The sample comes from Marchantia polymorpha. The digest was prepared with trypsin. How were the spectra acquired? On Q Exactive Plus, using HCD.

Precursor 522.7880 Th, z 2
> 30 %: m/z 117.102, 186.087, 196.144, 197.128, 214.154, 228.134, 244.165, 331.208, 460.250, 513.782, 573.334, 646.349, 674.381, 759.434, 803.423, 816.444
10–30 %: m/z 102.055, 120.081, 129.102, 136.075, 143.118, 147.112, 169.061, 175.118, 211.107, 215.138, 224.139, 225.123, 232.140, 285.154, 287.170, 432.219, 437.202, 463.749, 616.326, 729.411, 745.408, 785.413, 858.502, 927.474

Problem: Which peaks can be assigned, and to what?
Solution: 175.118 [y1+] | 331.208 [y3+] | 460.250 [y4+] | 573.334 [y5+] | 287.170 [y5++] | 674.381 [y6+] | 803.423 [y7+] | 785.413 [y7-H2O+] | 224.139 [b2-H2O+] | 225.123 [b2-NH3+] | 214.154 [a2+] | 513.782 [p-H2O++] | 102.055 [imm E]

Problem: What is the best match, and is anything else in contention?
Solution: QLETIEGVR
Est. probability: 99%

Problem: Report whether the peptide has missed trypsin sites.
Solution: No missed sites.

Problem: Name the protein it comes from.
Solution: AMP-activated protein kinase glycogen-binding domain-containing protein (Mp_7g03320, A0AAF6BVP9), residues 250 to 258 (other genes whose proteins hold it: 1).

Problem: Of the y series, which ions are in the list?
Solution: y1, y3, y4, y5, y6 and y7.

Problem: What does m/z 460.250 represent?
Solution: What appears at m/z 460.250 is y4+, namely the last 4 residues (EGVR), charge 1+.